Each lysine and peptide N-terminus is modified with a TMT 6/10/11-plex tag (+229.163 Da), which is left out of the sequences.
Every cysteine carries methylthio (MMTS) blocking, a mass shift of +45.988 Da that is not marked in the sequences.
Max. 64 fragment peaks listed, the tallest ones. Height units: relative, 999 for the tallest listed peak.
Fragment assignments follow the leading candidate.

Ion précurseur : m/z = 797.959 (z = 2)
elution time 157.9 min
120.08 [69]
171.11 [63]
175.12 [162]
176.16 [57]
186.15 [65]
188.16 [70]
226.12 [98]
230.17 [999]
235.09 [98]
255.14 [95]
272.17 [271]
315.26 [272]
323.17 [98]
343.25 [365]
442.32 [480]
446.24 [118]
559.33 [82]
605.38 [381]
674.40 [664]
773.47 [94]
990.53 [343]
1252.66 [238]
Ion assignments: y1 175.12; y2 272.17; y9 990.53; y11 1252.66; b1 343.25; b2 442.32; b3 605.38; y2-NH3 255.14; a1 315.26; internal PQ 226.12; internal PPQ 323.17; cleaved tag 230.17
Top candidate: IVYPPQLPGEPR
Estimated confidence: 0.90
Theoretical neutral mass: 1593.9082 Da; Share of listed intensity explained: 73%; Bond coverage: 5 of 11; Precursor neutral mass: 1593.903 Da

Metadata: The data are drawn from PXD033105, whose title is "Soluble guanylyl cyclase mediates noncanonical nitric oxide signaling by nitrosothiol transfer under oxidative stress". The study's record names Mus musculus and Rattus norvegicus. The digestion used trypsin. Analysis was carried out on Q Exactive HF.